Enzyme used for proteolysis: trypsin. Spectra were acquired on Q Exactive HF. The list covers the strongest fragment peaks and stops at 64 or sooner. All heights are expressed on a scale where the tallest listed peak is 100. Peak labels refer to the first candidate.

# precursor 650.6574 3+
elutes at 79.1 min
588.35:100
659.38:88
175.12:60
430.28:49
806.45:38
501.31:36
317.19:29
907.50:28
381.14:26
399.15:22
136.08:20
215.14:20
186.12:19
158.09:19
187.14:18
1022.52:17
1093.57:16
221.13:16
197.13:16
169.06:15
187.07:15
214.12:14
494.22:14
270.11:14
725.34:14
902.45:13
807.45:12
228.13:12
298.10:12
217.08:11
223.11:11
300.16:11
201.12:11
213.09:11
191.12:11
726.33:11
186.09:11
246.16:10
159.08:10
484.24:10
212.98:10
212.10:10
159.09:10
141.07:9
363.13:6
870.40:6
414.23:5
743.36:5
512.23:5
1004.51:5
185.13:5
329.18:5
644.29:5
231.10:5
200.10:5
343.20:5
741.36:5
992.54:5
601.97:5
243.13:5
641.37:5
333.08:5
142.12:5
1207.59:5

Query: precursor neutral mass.
1948.950 Da = 3 × (m/z − 1.00728).

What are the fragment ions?
175.12: y1, 246.16: y2, 317.19: y3, 430.28: y4, 501.31: y5, 588.35: y6, 659.38: y7, 806.45: y8, 907.50: y9, 1022.52: y10, 1093.57: y11, 1207.59: y12, 187.07: b2, 644.29: b6, 743.36: b7, 158.09: y1-NH3, 300.16: y3-NH3, 641.37: y7-H2O, 1004.51: y10-H2O, 902.45: y18-NH3²⁺, 169.06: b2-H2O, 298.10: b3-H2O, 399.15: b4-H2O, 512.23: b5-H2O, 725.34: b7-H2O, 726.33: b7-NH3, 159.08: a2, 185.13: internal-AL, 186.09: internal-NA, 186.12: internal-NV-CO, 187.14: internal-TL-CO, 197.13: internal-TL-H2O, 213.09: internal-ET-H2O, 214.12: internal-NV, 215.14: internal-TL, 217.08: internal-DT, 228.13: internal-LN, 231.10: internal-ET, 329.18: internal-TLN, 343.20: internal-ASAL

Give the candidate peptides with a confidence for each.
EGETLNVNADTFASALAAR (confidence 99%)